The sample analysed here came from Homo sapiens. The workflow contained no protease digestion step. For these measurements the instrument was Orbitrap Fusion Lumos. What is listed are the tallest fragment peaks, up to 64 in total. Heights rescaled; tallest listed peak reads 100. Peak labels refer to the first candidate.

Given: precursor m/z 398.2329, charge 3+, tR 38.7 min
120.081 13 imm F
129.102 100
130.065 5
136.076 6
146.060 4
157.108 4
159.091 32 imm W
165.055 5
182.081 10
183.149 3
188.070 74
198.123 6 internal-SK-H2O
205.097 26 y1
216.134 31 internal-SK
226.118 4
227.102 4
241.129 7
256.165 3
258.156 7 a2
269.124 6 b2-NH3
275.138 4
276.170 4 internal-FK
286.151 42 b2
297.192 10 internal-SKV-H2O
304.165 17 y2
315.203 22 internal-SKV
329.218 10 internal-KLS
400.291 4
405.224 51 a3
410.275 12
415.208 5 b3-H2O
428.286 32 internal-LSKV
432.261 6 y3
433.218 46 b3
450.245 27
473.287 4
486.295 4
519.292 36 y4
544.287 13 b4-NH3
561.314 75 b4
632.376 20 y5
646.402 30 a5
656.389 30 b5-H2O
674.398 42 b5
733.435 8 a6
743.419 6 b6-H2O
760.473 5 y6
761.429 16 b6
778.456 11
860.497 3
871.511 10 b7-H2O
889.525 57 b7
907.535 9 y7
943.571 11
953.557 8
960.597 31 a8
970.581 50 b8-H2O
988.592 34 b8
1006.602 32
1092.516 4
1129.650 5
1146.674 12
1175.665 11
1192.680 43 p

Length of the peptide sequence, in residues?
The peptide is 9 residues long.

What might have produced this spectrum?
REFKLSKVW 0.99